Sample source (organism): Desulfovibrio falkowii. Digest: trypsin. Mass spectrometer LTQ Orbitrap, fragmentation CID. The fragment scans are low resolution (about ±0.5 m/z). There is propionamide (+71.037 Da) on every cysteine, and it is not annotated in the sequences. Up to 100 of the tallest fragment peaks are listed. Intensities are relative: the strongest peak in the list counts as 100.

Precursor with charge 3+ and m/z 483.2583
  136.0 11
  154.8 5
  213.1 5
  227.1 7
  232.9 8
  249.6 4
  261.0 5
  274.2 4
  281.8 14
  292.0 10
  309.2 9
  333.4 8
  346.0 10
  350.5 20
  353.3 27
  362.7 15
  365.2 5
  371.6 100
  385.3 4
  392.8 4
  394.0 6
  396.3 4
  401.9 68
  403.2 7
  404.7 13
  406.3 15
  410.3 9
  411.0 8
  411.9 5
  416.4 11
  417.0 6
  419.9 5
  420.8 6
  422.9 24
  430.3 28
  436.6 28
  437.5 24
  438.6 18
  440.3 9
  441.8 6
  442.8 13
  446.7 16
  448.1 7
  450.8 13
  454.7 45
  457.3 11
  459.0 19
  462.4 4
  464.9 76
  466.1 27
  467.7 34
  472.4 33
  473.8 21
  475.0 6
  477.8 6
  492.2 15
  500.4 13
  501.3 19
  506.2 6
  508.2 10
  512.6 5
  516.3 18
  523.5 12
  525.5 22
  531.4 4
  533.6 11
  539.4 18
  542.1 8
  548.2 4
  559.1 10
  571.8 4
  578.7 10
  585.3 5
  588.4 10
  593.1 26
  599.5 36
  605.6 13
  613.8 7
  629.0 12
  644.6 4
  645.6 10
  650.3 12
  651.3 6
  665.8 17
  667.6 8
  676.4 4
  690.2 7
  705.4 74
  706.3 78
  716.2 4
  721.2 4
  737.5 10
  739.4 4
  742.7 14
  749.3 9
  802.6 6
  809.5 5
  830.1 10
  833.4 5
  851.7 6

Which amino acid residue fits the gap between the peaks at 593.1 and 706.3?
Here the gap is 113.2, a match for leucine or isoleucine (L/I) with its residue mass of 113.1.

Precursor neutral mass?
1446.753 Da = 3 × (m/z − 1.00728).

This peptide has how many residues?
15 amino acid residues.

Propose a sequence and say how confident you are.
HGDVLALPGGEAVGR - good, 85%

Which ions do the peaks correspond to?
371.6 y8++
706.3 b7
401.9 y4 or b8++
593.1 b6
559.1 b12++
292.0 b3-H2O
588.4 y6

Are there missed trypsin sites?
Missed sites: 0.

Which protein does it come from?
aminomethyltransferase (gcvT, A0ABQ0E9A7), residues 288 to 302.

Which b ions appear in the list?
b6, b7 and b12.